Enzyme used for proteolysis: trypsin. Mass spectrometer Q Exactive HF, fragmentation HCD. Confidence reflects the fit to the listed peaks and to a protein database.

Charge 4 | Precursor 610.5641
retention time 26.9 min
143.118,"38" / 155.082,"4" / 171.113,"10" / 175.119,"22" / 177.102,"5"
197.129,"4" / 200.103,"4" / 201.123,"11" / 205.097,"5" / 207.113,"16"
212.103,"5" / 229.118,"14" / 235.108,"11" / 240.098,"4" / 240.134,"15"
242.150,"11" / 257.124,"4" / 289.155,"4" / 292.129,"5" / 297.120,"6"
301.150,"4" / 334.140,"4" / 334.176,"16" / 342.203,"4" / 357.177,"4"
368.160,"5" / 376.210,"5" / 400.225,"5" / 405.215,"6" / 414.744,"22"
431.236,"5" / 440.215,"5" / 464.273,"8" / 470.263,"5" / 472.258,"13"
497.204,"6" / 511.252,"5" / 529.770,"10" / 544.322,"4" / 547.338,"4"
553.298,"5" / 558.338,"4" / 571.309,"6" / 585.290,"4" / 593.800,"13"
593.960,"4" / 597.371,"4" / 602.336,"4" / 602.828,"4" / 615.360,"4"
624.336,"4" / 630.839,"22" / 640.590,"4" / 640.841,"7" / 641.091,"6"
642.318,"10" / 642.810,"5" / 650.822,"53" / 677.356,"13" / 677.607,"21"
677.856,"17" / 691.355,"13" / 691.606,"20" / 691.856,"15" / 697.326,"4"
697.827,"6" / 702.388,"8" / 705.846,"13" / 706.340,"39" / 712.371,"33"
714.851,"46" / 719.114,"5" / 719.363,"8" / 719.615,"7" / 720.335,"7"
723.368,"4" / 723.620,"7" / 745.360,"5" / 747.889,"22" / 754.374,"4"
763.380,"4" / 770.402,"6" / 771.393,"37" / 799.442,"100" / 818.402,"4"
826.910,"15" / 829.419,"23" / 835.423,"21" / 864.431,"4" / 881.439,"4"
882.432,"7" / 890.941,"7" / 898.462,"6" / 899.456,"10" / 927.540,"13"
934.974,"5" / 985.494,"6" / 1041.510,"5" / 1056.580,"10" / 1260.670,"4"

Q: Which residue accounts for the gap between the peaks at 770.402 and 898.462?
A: Observed 128.060, residue mass 128.059, matched to glutamine (Q).

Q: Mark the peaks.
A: {"175.119": "y1 +R", "558.338": "y5", "414.744": "y7++ +NR", "472.258": "y8++ +D", "529.770": "y9++ +D", "593.800": "y10++ +Q", "650.822": "y11++ +N", "714.851": "y12++ +Q", "771.393": "y13++ +L", "835.423": "y14++ +Q", "899.456": "y15++ +Q", "934.974": "y16++ +A", "985.494": "y17++ +T", "229.118": "b2 +ID", "342.203": "b3 +L", "470.263": "b4 +Q", "571.309": "b5 +T", "770.402": "b7 +AQ", "898.462": "b8 +Q", "1041.510": "y9-NH3", "585.290": "y10-NH3++", "705.846": "y12-H2O++", "706.340": "y12-NH3++", "826.910": "y14-NH3++", "890.941": "y15-NH3++", "553.298": "b5-H2O", "624.336": "b6-H2O", "881.439": "b8-NH3", "201.123": "a2", "301.150": "int(QTA)", "357.177": "int(DLQ)"}

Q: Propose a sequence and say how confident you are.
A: IDLQTAQQLQNQDDNRGNIVR - 99%
Likely also present: GIYAYGFEKPSAIQQR [z=3] - b2 171.113, b3 334.176, b4 405.215, y3 431.236, y4 544.322, y5 615.360, y6 702.388, y7 799.442, y8 927.540, y9 1056.580, y11 1260.670